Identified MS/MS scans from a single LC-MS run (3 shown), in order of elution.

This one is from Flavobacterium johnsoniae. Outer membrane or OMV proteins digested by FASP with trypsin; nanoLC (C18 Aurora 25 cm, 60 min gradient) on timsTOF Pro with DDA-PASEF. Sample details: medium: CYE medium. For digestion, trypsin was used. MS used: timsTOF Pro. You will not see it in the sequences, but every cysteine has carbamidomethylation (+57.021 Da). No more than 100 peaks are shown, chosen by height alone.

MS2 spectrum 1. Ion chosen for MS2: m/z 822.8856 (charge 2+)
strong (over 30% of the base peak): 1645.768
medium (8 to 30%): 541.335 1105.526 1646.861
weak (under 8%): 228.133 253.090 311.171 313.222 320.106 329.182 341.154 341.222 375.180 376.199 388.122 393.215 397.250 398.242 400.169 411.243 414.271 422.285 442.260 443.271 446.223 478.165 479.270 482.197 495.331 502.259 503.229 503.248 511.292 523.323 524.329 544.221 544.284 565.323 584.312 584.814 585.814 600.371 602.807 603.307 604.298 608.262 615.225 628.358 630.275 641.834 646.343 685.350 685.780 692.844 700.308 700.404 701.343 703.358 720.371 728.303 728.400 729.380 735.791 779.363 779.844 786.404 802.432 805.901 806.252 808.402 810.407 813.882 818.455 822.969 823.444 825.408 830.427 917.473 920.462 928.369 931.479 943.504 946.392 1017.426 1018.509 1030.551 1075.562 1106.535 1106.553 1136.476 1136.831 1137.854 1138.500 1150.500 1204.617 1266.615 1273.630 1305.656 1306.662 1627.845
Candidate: CTTDHISMAGPWLR (probable)
Modifications: only the fixed ones
Matched intensity: 12%
Peak labels: 478.165: b4; 584.312: y10++; 584.814: y10++ isotope; 615.225: b5; 628.358: y5; 641.834: y11++; 728.303: b6; 813.882: precursor-H2O++; 830.427: y7; 917.473: y8; 928.369: b8-H2O; 946.392: b8; 1017.426: b9; 1030.551: y9
Probably co-isolated: GLGITVSSEVVTGSPDK [z=2] - 341.222: b4; 503.248: y5; 541.335: b6; 604.298: y6; 802.432: y8; 931.479: y9; 1018.509: y10; 1204.617: y12; 1305.656: y13

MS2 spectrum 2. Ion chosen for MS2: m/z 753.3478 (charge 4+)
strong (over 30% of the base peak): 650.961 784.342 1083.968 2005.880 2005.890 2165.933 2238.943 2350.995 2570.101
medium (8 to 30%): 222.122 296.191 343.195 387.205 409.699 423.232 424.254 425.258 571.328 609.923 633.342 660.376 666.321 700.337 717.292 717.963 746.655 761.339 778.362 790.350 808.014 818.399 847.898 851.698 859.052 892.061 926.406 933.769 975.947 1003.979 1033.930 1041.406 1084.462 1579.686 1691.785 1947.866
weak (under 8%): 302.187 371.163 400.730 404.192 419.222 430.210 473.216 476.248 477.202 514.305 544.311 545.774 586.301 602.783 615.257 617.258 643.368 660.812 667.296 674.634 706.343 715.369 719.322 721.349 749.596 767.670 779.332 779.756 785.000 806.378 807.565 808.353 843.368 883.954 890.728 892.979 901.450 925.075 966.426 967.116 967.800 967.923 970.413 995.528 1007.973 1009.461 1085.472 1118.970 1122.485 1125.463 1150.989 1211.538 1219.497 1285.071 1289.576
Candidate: IGATVFANACGPCIGMWDRDGAEKEER (secure)
Modifications: only the fixed ones
Matched intensity: 31%
Peak labels: 343.195: b4; 404.192: internal FANA; 409.699: y7++; 424.254: b5-H2O; 425.258: b5-H2O isotope; 571.328: b6-H2O; 602.783: y10++; 660.376: b7; 761.339: y12++; 784.342: y20+++; 808.014: y21+++; 808.353: y21+++ isotope; 818.399: y7; 926.406: y15++; 966.426: y26+++; 1118.970: y19++; 1211.538: y21++; 1285.071: y22++; 1289.576: b24++; 1691.785: y14; 2005.890: y17; 2165.933: y18; 2350.995: y20

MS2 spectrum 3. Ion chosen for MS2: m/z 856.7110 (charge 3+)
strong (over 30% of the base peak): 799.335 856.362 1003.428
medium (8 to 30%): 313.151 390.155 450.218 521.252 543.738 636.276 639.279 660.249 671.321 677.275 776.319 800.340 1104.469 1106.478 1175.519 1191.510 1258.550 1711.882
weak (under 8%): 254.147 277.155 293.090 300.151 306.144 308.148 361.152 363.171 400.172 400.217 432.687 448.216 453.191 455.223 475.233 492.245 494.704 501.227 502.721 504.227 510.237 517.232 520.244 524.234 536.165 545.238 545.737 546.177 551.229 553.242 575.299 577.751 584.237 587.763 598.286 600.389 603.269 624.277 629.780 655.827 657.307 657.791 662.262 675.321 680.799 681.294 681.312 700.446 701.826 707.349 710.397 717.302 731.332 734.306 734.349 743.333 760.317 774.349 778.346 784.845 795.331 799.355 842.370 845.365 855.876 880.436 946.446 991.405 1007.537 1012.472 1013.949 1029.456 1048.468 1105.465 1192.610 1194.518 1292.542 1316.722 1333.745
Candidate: GTICNMGAEIGATTSTFGYDASMGR (probable)
Modifications: only the fixed ones
Matched intensity: 40%
Peak labels: 254.147: b3-H2O; 306.144: internal TFG; 400.172: y7++; 450.218: y4; 504.227: y5-NH3; 521.252: y5; 543.738: y10-H2O++; 636.276: y6; 660.249: b6-NH3; 677.275: b6; 734.306: b7; 799.335: y7; 800.340: y7 isotope; 946.446: y19++; 1003.428: y9; 1029.456: b10-H2O; 1104.469: b11; 1105.465: b11 isotope; 1175.519: b12; 1191.510: y11; 1258.550: b13-H2O; 1292.542: y12